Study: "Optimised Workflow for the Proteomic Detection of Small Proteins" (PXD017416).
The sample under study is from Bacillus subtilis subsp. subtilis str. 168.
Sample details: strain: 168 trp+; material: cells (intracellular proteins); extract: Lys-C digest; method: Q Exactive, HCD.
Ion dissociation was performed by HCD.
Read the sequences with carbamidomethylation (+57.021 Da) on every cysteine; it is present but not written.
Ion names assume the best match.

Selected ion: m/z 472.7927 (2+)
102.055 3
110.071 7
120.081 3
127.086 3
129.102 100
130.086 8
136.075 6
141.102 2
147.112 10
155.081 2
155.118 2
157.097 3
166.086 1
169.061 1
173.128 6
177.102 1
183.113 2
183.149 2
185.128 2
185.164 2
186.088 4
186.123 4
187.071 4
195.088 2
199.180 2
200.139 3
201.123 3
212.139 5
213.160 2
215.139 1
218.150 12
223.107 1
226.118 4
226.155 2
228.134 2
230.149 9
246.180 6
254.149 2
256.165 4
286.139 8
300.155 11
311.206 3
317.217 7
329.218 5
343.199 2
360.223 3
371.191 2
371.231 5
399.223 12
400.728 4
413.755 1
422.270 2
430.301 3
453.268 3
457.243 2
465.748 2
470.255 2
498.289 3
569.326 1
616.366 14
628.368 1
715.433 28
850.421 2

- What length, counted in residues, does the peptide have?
  9 residues.

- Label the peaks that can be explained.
  147.112  y1
218.150  y2
317.217  y3
430.301  y4
616.366  y6
715.433  y7
422.270  y8++
230.149  b2
329.218  b3
628.368  b6
129.102  y1-H2O
130.086  y1-NH3
200.139  y2-H2O
201.123  y2-NH3
413.755  y8-NH3++
212.139  b2-H2O
311.206  b3-H2O
286.139  int(VGE)
300.155  int(GEL)
399.223  int(VGEL)
102.055  imm. E

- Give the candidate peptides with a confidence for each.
  TKVGELVAK (0.99)

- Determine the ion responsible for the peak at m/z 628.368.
  The peak at m/z 628.368 is b6: the first 6 residues (TKVGEL), charge 1+.

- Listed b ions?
  b2, b3 and b6.

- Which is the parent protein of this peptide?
  Large ribosomal subunit protein uL18 (rplR, P46899), residues 75 to 83.

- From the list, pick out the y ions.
  y1, y2, y3, y4, y6, y7 and y8.